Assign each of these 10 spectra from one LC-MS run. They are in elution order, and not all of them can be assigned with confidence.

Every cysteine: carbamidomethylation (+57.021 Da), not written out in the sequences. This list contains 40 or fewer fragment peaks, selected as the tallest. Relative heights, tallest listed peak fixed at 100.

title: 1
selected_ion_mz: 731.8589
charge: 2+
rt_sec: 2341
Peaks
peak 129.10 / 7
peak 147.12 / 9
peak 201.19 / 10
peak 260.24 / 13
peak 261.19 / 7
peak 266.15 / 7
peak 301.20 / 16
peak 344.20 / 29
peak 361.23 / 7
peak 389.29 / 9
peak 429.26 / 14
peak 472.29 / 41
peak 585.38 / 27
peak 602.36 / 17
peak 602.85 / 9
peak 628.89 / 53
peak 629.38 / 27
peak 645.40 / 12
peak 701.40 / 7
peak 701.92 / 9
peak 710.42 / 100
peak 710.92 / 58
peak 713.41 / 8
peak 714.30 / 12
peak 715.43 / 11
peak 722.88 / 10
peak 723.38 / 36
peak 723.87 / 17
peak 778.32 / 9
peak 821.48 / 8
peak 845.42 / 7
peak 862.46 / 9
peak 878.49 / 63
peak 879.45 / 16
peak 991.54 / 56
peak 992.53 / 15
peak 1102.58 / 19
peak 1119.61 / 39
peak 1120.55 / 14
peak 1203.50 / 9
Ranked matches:
  (carb)-YHQIGSGKCEIK: strong
Explained intensity: 55% | Order taken from the database: S6-C9
Fragment assignments: y1-H2O = 129.10; y1 = 147.12; y2 = 260.24; b2 = 344.20; y3 = 389.29; b3 = 472.29; b4 = 585.38; b10++ = 602.36; y11++ = 628.89; a6 = 701.40; precursor-H2O++ = 722.88; y7 = 821.48; y8 = 878.49; y8 iso1 = 879.45; y9 = 991.54; y9 iso1 = 992.53; y10-NH3 = 1102.58; y10 = 1119.61; y10 iso1 = 1120.55; b10 = 1203.50

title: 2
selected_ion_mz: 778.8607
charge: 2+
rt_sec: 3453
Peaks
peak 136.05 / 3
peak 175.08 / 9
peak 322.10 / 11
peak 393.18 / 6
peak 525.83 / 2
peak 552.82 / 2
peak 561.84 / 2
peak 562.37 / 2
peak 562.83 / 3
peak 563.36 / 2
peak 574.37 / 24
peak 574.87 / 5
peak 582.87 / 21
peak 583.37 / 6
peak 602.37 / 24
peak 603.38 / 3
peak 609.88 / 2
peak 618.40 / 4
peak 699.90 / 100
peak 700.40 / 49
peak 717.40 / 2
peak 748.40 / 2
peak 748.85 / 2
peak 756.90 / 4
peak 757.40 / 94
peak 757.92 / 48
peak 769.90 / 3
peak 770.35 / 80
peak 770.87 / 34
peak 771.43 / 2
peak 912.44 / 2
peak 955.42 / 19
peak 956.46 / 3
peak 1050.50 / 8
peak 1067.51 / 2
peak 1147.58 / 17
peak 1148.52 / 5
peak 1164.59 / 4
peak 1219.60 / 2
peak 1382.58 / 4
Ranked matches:
  (carb)-DYAPPPRDYTYR: moderate
Fragment assignments: immonium Y = 136.05; y1 = 175.08; b2 = 322.10; b3 = 393.18; y9++ = 582.87; y4 = 602.37; y4 iso1 = 603.38; y10++ = 618.40; y11++ = 699.90; y5 = 717.40; precursor-H2O++ = 769.90; b8 = 955.42; b8 iso1 = 956.46; y8-NH3 = 1050.50; y8 = 1067.51; y9-NH3 = 1147.58; y9-NH3 iso1 = 1148.52; y9 = 1164.59; b10 = 1219.60; b11 = 1382.58

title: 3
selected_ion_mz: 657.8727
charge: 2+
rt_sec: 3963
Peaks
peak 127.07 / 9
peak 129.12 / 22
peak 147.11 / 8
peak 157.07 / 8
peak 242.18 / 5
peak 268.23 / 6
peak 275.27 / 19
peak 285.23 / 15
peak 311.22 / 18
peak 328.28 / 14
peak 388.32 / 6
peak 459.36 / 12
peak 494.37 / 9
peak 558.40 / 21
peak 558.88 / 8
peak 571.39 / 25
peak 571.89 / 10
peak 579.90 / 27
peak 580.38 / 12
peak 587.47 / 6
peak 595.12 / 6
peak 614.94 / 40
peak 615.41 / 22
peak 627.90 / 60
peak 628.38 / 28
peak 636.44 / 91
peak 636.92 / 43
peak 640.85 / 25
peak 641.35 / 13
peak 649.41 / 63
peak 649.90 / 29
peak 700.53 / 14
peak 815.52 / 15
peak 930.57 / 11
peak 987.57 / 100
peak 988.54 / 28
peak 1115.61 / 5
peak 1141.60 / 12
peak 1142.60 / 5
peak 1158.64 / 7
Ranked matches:
  (carb)-IQSQDIKALQK: strong
Explained intensity: 23% | Order taken from the database: S3-Q4
Fragment assignments: a1 or y1-H2O = 129.12; y1 = 147.11; b1 = 157.07; b2-NH3 = 268.23; y2 = 275.27; b2 = 285.23; y3 = 388.32; y4 = 459.36; y10++ = 579.90; y5 = 587.47; b5 = 615.41; y6 = 700.53; y7 = 815.52; y10-NH3 = 1141.60; y10-NH3 iso1 = 1142.60; y10 = 1158.64

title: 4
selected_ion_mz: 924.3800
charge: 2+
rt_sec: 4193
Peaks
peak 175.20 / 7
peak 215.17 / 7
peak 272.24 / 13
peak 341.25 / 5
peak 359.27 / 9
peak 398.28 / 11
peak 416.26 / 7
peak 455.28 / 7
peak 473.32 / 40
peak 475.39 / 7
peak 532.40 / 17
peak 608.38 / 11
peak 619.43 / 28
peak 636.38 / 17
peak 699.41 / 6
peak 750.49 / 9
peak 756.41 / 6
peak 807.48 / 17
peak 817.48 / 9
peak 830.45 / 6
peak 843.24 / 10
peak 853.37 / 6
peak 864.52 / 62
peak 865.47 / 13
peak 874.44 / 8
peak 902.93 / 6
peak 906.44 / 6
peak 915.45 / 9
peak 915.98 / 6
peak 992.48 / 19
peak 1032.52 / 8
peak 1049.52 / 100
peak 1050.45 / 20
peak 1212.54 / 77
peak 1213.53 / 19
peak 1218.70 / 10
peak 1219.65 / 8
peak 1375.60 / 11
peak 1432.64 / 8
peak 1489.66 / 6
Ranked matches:
  (carb)-GGGGSGGYYGQGGMSGGGWR: strong
Explained intensity: 89% | Order taken from the database: G17-W19
Fragment assignments: y1 = 175.20; b3 = 215.17; b4 = 272.24; b5-H2O = 341.25; b5 = 359.27; b6-H2O = 398.28; b6 = 416.26; b7-H2O = 455.28; b7 = 473.32; y4 = 475.39; y5 = 532.40; a8 = 608.38; y6 = 619.43; b8 = 636.38; y7 = 750.49; y8 = 807.48; y17++ = 817.48; y9 = 864.52; y9 iso1 = 865.47; y19++ = 874.44; precursor-H2O++ = 915.45; y10 = 992.48; y11-NH3 = 1032.52; y11 = 1049.52; y11 iso1 = 1050.45; y12 = 1212.54; y12 iso1 = 1213.53; y13 = 1375.60; y14 = 1432.64; y15 = 1489.66

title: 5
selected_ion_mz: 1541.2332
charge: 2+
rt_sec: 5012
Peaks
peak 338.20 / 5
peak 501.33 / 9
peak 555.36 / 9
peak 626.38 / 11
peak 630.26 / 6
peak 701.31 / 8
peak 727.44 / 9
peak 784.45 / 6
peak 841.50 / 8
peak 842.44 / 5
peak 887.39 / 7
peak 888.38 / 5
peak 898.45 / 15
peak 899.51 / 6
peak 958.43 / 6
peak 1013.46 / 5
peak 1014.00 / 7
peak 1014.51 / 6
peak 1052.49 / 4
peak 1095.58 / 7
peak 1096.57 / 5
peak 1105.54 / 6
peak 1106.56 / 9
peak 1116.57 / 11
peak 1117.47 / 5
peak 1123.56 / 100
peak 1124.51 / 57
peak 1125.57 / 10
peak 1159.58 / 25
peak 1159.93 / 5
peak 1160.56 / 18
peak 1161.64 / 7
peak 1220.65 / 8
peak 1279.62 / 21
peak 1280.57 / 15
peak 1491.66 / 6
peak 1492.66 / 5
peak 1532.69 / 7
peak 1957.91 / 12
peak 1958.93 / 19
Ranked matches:
  KQAQVATGGGPGAPPGSQPDYSAAWAEYYR isolated at M+1: very strong
Explained intensity: 77% | Order taken from the database: K1-V5, P11-G12, P15-Q18, P19-D20, S22-A23, Y29-R30
Fragment assignments: y2 = 338.20; y3 = 501.33; b5 = 555.36; b6 = 626.38; y4 = 630.26; y5 = 701.31; b7 = 727.44; b8 = 784.45; b9 = 841.50; b9 iso1 = 842.44; y6 = 887.39; y6 iso1 = 888.38; b10 = 898.45; b10 iso1 = 899.51; y7 = 958.43; b12 = 1052.49; a13 = 1095.58; b13-H2O = 1105.54; b13-NH3 = 1106.56; y9 = 1116.57; y9 iso1 = 1117.47; b13 = 1123.56; b13 iso1 = 1124.51; b14 = 1220.65; y10 = 1279.62; y10 iso1 = 1280.57; y12 = 1491.66; y12 iso1 = 1492.66; y17 = 1957.91

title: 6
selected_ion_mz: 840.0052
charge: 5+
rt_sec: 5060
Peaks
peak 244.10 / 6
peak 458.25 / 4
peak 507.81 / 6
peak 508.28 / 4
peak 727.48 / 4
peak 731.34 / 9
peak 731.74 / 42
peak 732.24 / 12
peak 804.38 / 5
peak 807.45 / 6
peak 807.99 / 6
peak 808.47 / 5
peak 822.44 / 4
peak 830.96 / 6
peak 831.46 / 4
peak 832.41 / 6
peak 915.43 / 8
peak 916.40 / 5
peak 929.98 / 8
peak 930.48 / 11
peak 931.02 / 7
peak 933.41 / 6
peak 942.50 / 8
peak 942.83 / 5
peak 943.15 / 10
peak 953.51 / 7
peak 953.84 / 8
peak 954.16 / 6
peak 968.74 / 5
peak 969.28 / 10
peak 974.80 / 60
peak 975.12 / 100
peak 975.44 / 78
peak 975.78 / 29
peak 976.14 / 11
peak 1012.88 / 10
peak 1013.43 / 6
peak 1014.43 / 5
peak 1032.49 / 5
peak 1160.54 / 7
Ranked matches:
  NENPVDYTVQIPPSTTYAITPM(ox)KRPMEEDGEEKSPSK isolated at M+1: weak
  NENPVDYTVQIPPSTTYAITPMKRPM(ox)EEDGEEKSPSK isolated at M+1: very weak
Fragment assignments (best match): b2 = 244.10; y13++ = 731.74; y7 = 804.38; b7 = 832.41; b8-H2O = 915.43; b8 = 933.41; y26-NH3+++ or y26-H2O+++ = 969.28; y26+++ = 975.12; y27+++ = 1012.88; b9 = 1032.49; b10 = 1160.54

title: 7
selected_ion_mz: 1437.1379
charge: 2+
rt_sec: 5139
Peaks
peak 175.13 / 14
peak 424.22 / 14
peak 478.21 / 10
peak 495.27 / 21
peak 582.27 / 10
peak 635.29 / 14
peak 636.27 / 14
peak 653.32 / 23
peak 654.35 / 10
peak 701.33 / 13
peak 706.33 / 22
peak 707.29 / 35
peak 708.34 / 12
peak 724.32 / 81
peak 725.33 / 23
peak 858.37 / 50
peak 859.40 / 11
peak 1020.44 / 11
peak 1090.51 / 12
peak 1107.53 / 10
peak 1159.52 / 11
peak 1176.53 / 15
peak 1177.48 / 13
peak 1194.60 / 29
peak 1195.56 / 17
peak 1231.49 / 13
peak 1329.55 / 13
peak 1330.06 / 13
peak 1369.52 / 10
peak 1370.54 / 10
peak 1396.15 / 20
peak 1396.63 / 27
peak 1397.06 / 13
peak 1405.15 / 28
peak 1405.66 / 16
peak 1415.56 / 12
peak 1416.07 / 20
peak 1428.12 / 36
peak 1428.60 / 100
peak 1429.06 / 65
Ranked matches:
  QSHAASAAPQASSPPDYTM(ox)AWAEYYR isolated at M+1: moderate
  QSHAASAAPQASSPPDYTMAW(ox)AEYYR isolated at M+1: very weak
Fragment assignments (best match): y1 = 175.13; b4 = 424.22; b5-NH3 = 478.21; b5 = 495.27; b6 = 582.27; b7-H2O = 635.29; b7-NH3 = 636.27; b7 = 653.32; b7 iso1 = 654.35; y5 = 701.33; b8-H2O = 706.33; b8-NH3 = 707.29; b8-NH3 iso1 = 708.34; b8 = 724.32; b8 iso1 = 725.33; b11 = 1020.44; b12-NH3 = 1090.51; b12 = 1107.53; b13-H2O = 1176.53; b13-H2O iso1 = 1177.48; b13 = 1194.60; b13 iso1 = 1195.56; y10 = 1369.52; precursor-H2O++ = 1428.12; precursor-NH3++ = 1428.60

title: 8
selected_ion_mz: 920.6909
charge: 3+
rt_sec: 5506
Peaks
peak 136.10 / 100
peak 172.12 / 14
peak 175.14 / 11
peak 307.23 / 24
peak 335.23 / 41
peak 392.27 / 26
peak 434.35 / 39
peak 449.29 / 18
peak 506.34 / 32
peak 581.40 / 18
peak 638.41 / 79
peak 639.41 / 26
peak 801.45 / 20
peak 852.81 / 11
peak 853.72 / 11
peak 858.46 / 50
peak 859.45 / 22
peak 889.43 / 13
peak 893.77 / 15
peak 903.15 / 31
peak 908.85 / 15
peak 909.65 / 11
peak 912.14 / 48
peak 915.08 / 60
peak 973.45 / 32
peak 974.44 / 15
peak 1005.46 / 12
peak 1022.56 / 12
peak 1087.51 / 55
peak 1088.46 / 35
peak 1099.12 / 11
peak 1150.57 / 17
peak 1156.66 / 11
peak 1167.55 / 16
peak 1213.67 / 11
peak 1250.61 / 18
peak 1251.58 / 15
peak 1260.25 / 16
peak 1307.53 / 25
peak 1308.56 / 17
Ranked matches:
  (carb)-GAYGGGYGGYDDYNGYNDGYGFGSDR: strong
Explained intensity: 77% | Order taken from the database: G1-A2, Y7-N14, G23-D25
Fragment assignments: immonium Y = 136.10; b2 = 172.12; y1 = 175.14; a3 = 307.23; b3 = 335.23; b4 = 392.27; y4 = 434.35; b5 = 449.29; b6 = 506.34; y5 = 581.40; y6 = 638.41; y6 iso1 = 639.41; y7 = 801.45; y8 = 858.46; y8 iso1 = 859.45; precursor-H2O+++ = 915.08; y9 = 973.45; y9 iso1 = 974.44; y10 = 1087.51; y10 iso1 = 1088.46; y21++ = 1156.66; y23++ = 1213.67; y11 = 1250.61; y11 iso1 = 1251.58; y12 = 1307.53; y12 iso1 = 1308.56

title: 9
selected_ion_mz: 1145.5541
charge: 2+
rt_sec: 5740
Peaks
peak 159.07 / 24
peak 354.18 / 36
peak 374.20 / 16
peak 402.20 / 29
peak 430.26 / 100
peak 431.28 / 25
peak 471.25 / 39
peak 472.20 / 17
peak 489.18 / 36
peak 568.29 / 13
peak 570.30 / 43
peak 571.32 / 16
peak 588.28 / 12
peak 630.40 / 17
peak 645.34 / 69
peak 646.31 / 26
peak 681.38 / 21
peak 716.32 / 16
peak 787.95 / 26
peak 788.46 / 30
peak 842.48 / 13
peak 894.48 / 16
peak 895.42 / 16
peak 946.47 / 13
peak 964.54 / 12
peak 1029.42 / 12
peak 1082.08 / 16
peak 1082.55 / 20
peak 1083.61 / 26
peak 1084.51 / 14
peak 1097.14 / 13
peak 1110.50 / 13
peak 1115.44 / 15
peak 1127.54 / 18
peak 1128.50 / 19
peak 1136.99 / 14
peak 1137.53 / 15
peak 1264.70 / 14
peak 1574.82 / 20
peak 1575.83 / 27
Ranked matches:
  (carb)-GDWSVGAPGGVQEITYTVPADK: weak
Fragment assignments: immonium W = 159.07; a3 = 374.20; b3 = 402.20; y4 = 430.26; y4 iso1 = 431.28; b4-H2O = 471.25; b4 = 489.18; b5-H2O = 570.30; b5-H2O iso1 = 571.32; b5 = 588.28; y6 = 630.40; b6 = 645.34; b6 iso1 = 646.31; b7 = 716.32; y15++ = 787.95; a9 = 842.48; y8 = 894.48; b12-NH3 = 1137.53; y11 = 1264.70; y15 = 1574.82

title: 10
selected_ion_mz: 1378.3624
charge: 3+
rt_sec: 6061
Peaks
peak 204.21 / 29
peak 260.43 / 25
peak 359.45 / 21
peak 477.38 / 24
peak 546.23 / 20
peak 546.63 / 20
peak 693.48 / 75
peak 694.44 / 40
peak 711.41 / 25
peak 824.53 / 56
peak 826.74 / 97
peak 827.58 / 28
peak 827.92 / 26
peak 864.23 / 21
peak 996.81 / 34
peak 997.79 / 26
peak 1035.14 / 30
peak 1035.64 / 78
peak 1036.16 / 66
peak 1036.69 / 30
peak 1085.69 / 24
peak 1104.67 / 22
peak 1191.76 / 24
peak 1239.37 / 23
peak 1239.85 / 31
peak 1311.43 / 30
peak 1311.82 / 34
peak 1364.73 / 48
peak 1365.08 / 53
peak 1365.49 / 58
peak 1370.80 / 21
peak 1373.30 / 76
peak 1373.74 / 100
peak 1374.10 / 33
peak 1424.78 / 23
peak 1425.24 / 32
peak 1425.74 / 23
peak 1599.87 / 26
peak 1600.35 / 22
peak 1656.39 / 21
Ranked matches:
  (carb)-CSEGSFLLTTFPRPVTVEPMDQLDDEEGLPEKLVIK: very weak
Fragment assignments: b1 = 204.21; y2 = 260.43; y3 = 359.45; b4 = 477.38; b5-H2O = 546.23; b6 = 711.41; b7 = 824.53; y7 = 826.74; y7 iso1 = 827.58; y9 = 996.81; y9 iso1 = 997.79; y18++ = 1035.14; b24-H2O++ = 1373.74

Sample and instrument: The biological material was derived from Homo sapiens. Proteins were cut into peptides with trypsin. The measurements used Orbitrap Fusion Lumos as the mass spectrometer and HCD for fragmentation. The fragment scans are low resolution (about ±0.5 m/z).